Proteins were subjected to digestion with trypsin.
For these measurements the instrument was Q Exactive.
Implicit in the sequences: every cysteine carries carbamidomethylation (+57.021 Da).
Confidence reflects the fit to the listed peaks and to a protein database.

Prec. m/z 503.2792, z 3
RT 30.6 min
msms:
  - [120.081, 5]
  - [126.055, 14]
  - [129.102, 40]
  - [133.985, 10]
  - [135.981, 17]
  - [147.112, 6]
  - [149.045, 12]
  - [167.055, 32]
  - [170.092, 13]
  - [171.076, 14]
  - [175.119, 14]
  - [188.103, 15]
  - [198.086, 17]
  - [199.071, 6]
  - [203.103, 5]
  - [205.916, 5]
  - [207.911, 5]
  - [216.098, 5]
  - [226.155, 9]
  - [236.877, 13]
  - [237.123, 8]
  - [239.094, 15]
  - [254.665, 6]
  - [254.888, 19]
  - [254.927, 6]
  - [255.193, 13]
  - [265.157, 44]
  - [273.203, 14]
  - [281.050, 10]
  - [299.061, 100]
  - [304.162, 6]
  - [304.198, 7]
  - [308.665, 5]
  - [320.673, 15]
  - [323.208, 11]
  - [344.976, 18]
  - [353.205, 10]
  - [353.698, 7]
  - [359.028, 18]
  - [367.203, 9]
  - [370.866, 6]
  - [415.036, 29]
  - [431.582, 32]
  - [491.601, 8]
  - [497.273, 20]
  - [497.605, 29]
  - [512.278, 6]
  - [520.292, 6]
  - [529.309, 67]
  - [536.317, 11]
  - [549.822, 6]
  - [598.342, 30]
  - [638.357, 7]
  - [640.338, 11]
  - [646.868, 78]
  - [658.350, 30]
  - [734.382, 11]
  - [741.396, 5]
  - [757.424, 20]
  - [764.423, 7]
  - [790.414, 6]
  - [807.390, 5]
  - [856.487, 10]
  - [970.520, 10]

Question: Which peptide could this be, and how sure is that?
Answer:
1. QSPPKNVVEPKER: 99%

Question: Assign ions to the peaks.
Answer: 175.119 y1, 304.162 y2, 529.309 y4, 265.157 y4(2+), 658.350 y5, 757.424 y6, 856.487 y7, 549.822 y9(2+), 598.342 y10(2+), 646.868 y11(2+), 431.582 y11(3+), 216.098 b2, 512.278 y4-17, 640.338 y5-18, 320.673 y5-18(2+), 638.357 y11-17(2+), 198.086 b2-18, 199.071 b2-17, 520.292 b5-18, 734.382 b7-17, 367.203 b7-18(2+), 188.103 a2, 497.273 prec-18(3+), 497.605 prec-17(3+), 226.155 PK internal, 323.208 PPK internal, 536.317 PPKNV internal